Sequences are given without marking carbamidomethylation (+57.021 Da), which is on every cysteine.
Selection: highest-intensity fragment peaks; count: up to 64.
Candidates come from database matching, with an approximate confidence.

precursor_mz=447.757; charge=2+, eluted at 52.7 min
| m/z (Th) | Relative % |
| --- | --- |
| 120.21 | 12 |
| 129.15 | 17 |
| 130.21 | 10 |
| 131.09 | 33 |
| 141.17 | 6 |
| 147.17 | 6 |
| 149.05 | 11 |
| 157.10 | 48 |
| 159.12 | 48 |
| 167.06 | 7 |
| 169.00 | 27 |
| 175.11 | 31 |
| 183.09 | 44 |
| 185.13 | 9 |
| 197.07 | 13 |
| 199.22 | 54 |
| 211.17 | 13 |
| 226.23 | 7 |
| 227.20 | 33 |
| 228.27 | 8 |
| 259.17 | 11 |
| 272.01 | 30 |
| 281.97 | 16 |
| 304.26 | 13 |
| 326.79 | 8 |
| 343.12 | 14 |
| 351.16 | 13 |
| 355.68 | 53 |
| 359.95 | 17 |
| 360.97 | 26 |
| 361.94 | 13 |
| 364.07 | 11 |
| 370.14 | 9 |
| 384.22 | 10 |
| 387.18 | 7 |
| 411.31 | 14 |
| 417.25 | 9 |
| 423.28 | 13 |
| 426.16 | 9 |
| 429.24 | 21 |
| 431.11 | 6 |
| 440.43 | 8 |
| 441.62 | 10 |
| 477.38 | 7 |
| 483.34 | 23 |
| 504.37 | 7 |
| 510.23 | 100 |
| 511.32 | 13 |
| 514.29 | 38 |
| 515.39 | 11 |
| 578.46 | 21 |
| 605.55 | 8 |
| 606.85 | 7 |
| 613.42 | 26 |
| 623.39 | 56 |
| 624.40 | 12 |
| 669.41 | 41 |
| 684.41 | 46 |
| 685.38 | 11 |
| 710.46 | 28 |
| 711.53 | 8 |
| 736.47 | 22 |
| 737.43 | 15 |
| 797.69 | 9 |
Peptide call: SALLSFTR
Probability correct: 99%
Could also be: nothing close
Chemical formula: C40H67N11O12
Monoisotopic mass: 893.4971 Da
Matched intensity: 31%
Cleavages seen: 5 of 7
Peak annotations: 175.11 -> y1+ | 423.28 -> y3+ | 510.23 -> y4+ | 623.39 -> y5+ | 736.47 -> y6+ | 159.12 -> b2+ | 157.10 -> y1-H2O+ | 259.17 -> y2-NH3+ | 141.17 -> b2-H2O+ | 131.09 -> a2+ | 120.21 -> imm. F | 511.32 -> y4+ 13C | 624.40 -> y5+ 13C

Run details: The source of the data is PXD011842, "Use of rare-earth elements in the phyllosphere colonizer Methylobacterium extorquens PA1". Material from Methylorubrum extorquens PA1 was analysed. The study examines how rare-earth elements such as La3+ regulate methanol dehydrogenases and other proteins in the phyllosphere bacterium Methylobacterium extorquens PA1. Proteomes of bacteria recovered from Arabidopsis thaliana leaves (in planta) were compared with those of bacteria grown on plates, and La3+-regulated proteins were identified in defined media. The enzyme used for digestion was trypsin. Fragment spectra were generated by HCD and measured on Orbitrap Fusion. Expect fragment mass errors of up to 0.5 m/z.